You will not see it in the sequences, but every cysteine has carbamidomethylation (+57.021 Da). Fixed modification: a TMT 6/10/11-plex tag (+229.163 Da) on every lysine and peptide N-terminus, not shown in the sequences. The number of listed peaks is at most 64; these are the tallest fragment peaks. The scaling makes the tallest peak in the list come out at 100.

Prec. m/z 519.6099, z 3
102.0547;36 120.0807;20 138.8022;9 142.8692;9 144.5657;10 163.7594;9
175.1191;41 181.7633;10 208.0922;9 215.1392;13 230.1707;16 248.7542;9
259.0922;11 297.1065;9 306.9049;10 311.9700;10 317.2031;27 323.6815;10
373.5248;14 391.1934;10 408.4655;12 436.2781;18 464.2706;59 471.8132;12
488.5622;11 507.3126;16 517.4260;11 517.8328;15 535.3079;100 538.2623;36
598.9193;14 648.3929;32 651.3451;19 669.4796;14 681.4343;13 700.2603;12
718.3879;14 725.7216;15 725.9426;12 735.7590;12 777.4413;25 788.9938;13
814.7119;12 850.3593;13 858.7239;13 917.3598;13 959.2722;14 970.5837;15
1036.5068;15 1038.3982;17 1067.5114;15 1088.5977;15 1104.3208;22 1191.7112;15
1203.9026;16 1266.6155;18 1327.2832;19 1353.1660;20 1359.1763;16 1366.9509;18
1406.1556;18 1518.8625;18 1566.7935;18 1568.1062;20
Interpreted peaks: y1 175.1191, y3 391.1934, y4 538.2623, y5 651.3451, b1 317.2031, b2 464.2706, b3 535.3079, b4 648.3929, b5 777.4413, a2 436.2781, a3 507.3126, imm(E) 102.0547, imm(F) 120.0807, cleaved tag 230.1707
Putative peptide: SFAIEELFTDR 0.99
PTMs: only the fixed ones | Monoisotopic mass: 1555.8085 Da | Mass error: -0.4 ppm | Cleavages seen: 9 of 10 | Measured neutral mass: 1555.808 Da | Order not fixed by the main ion series: T9-D10

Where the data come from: The sample material stems from Mytilus galloprovincialis. Conditions of this sample: run type: fraction series; material: hemocytes; tmt mix: 5 control and 5 Vibrio splendidus infected pools; fraction: high pH fraction 5. The protein sample was treated with trypsin for digestion. The instrument was LTQ Orbitrap Elite.